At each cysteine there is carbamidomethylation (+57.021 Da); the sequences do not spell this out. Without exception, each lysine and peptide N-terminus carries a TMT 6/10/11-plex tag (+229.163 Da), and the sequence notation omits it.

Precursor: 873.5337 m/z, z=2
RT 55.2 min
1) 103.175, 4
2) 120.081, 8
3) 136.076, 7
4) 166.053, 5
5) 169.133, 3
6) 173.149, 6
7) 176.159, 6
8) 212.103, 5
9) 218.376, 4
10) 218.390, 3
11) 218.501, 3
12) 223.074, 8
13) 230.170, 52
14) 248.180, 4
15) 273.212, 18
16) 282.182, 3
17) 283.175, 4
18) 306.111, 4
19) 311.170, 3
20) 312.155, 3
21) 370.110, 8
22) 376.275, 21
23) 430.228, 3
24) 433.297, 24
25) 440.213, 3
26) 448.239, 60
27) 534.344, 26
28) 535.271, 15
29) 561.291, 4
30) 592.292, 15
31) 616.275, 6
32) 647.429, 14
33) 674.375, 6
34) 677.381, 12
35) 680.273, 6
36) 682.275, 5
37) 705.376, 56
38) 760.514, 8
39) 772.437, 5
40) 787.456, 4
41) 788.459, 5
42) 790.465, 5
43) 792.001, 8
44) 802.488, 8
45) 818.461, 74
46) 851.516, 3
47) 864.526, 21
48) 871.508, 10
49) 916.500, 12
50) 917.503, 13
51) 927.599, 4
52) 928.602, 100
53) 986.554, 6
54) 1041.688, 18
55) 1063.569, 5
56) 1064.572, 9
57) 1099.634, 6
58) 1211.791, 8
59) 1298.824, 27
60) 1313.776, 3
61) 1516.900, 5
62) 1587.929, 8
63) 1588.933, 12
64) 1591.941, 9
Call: W[+31.9898]SGIIPALLTGK
Match confidence: 90%
Modifications: dioxidation on W1
Calculated mass: 1745.0493 Da
Mass error: +2.0 ppm
Bonds covered: 10 of 11
Taxon: Oceanidesulfovibrio marinus
Residues the ladder does not order: P6-A7
Labelled peaks: 230.17 (intact tag); 282.18 (int IPA); 376.28 (y1+); 433.30 (y2+); 448.24 (b1+); 534.34 (y3+); 535.27 (b2+); 592.29 (b3+); 647.43 (y4+); 677.38 (a4+); 705.38 (b4+); 760.51 (y5+); 790.47 (a5+); 818.46 (b5+); 864.53 (precursor-H2O++); 928.60 (y7+); 986.55 (b7+); 1041.69 (y8+); 1099.63 (b8+); 1211.79 (y10+); 1298.82 (y11+); 1313.78 (b10+)

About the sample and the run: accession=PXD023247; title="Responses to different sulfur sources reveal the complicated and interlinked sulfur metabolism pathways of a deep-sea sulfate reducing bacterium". The sample originates from Oceanidesulfovibrio marinus. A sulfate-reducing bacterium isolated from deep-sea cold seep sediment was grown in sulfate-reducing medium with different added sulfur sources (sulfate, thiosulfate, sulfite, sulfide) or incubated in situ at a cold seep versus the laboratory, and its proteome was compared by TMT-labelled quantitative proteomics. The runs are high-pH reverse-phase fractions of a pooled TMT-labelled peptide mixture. Sample details: run type: fraction series; strain: CS1; material: cells. Proteins were cut into peptides with trypsin. Peptides were fragmented with HCD and the spectra were recorded on Q Exactive Plus.